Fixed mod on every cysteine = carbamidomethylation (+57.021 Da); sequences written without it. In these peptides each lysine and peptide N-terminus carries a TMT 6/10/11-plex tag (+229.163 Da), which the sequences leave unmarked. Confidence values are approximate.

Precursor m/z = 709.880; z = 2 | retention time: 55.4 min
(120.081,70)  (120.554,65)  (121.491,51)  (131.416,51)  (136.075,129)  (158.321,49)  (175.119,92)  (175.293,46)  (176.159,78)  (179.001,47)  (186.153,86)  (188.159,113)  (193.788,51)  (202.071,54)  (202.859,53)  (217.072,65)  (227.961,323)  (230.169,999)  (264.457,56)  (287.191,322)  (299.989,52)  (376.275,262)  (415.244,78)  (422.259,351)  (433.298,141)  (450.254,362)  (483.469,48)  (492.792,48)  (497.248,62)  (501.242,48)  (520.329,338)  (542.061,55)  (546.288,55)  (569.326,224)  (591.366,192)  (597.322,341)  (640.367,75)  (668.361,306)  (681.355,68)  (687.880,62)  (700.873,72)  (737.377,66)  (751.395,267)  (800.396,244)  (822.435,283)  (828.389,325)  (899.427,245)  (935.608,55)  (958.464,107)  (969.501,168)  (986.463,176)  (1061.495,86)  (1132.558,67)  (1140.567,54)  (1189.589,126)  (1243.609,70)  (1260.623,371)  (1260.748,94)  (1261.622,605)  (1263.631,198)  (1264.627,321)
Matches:
1. GYFACASGK, secure, 99%
Molecular formula: C58[13C]8H101N13[15N]2O17S
Calculated mass: 1417.7430 Da
Bond coverage: 8 of 8
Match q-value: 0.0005
Protein: Proteasome subunit alpha type-3 (Prosalpha7, Q9V5C6)
Protein's organism: Drosophila melanogaster
Observed mass: 1417.745 Da
Cleavage: one end was not made by the enzyme
Order not shown by the fragments: none
Assigned peaks: 120.081 imm F, 136.075 imm Y, 230.169 intact tag, 287.191 b1, 376.275 y1, 422.259 a2, 433.298 y2, 450.254 b2, 520.329 y3, 569.326 a3, 591.366 y4, 597.322 b3, 640.367 a4, 668.361 b4, 700.873 p-H2O²⁺, 751.395 y5, 800.396 a5, 822.435 y6, 828.389 b5, 899.427 b6, 958.464 a7, 969.501 y7, 986.463 b7, 1132.558 y8

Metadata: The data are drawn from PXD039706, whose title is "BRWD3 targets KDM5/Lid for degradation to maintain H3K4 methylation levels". The material is from Drosophila melanogaster. Sample details: material: embryos; time: 18-24 h after egg laying; extract: anti-HA immunoprecipitation; mixed conditions: BRWD3-HA IP and Oregon-R control IP, 3 replicates each. Enzyme used for proteolysis: trypsin. Instrument used: Orbitrap Fusion. Fragmentation used: HCD.